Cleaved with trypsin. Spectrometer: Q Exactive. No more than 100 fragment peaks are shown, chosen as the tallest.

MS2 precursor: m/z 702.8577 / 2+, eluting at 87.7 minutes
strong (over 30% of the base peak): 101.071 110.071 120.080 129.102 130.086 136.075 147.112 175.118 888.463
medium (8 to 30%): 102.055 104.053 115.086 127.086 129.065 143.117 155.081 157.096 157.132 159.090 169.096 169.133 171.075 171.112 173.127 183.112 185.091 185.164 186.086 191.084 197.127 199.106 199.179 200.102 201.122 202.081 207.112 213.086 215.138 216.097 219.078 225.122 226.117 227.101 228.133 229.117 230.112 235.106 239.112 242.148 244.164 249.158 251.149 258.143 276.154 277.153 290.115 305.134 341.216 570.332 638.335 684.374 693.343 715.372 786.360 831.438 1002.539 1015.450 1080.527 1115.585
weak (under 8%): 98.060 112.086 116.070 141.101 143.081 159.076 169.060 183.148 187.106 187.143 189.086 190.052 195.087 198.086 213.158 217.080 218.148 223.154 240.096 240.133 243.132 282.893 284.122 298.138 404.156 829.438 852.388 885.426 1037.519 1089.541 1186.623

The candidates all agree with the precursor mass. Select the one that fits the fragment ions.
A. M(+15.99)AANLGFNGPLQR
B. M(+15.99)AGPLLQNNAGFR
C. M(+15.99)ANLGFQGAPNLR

Option: A; peptide: M(+15.99)AANLGFNGPLQR. Matched ions (b and y): 10 for A, 3 for B and 4 for C.

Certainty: 99%
Peak assignments:
175.118: y1
570.332: y5
684.374: y6
831.438: y7
888.463: y8
1115.585: y10
1186.623: y11
219.078: b2
290.115: b3
404.156: b4
155.081: b2-CH4SO
226.117: b3-CH4SO
191.084: a2
101.071: Imm-Q
104.053: Imm-M
112.086: Imm-R-NH3
120.080: Imm-F